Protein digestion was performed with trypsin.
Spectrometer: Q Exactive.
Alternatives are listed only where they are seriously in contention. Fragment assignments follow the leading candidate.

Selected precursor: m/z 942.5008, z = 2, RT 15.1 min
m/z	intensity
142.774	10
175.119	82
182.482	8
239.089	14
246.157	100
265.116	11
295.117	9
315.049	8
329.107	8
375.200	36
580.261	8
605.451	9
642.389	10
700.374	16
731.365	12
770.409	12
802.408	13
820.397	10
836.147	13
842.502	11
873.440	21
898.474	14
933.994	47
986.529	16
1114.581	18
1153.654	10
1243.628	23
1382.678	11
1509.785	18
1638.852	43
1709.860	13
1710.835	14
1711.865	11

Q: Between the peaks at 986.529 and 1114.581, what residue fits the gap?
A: The peaks are 128.052 apart, matching glutamine (Q) with residue mass 128.059.

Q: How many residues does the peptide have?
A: Peptide length = 16 residues.

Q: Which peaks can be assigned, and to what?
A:
y1 175.119
y2 246.157
y3 375.200
y6 731.365
y7 802.408
y8 873.440
y9 986.529
y10 1114.581
y11 1243.628
y12^2 700.374
b6 770.409
b7 898.474
b10 1153.654
b13 1509.785
b14 1638.852
b15 1709.860
y12-NH3 1382.678
y14-NH3^2 820.397
parent-NH3^2 933.994

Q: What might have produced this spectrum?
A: VKQEREQLAANLEEAR
Estimated confidence: high

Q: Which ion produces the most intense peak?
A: Peak m/z 246.157 -> y2: the last 2 residues (AR), charge 1+.

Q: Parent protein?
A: OmpA-like domain-containing protein (NITMOv2_2507, A0A0K2GD97), residues 311 to 326.

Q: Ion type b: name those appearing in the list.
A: b6, b7, b10, b13, b14 and b15.